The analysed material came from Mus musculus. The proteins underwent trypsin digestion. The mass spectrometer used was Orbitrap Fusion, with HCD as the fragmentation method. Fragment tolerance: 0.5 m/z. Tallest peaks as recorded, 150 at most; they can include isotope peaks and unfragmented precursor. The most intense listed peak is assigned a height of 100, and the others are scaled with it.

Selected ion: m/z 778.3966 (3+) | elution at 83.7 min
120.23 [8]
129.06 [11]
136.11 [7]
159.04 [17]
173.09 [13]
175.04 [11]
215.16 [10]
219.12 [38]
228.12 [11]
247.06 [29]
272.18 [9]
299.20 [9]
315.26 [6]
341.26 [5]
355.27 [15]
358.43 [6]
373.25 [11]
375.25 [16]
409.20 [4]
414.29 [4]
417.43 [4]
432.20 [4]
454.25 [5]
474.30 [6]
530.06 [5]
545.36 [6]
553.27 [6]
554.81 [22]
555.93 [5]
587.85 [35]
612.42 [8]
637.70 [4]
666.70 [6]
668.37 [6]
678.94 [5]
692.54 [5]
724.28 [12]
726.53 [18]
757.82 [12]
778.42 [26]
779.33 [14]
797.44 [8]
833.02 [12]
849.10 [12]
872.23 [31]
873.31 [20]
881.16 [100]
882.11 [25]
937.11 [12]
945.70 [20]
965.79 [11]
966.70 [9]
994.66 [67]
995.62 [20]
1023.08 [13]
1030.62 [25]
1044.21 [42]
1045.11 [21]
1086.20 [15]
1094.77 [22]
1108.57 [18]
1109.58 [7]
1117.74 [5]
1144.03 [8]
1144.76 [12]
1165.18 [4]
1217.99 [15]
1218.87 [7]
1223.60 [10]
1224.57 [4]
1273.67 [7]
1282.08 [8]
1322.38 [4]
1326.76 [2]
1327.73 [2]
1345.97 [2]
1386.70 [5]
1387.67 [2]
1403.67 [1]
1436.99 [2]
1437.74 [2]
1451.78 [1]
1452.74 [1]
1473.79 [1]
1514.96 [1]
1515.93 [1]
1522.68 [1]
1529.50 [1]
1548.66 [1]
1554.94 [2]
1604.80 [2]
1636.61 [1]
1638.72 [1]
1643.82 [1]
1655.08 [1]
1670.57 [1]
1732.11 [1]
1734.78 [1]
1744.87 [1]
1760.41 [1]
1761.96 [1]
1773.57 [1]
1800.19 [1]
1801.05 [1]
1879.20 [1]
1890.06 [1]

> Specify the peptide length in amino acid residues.
It contains 21 residues.

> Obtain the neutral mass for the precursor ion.
The calculation (m/z − 1.00728) × 3 returns 2332.168 Da.

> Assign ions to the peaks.
175.04: y1 +R, 1094.77: y9, 1223.60: y10 +E, 612.42: y10++, 1451.78: y12 +ID, 726.53: y12++, 881.16: y15++ +PPD, 587.85: y15+++, 965.79: y17++ +GL, 994.66: y18++ +G, 1044.21: y19++ +V, 1117.74: y20++ +F, 247.06: b2 +VF, 1108.57: y20-H2O++, 219.12: a2, 375.25: a4, 432.20: a5, 545.36: a6, 120.23: imm. F, 1224.57: y10 isotope, 1452.74: y12 isotope

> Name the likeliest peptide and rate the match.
{"VFVGGLPPDIDEDEITASFRR": "99%"}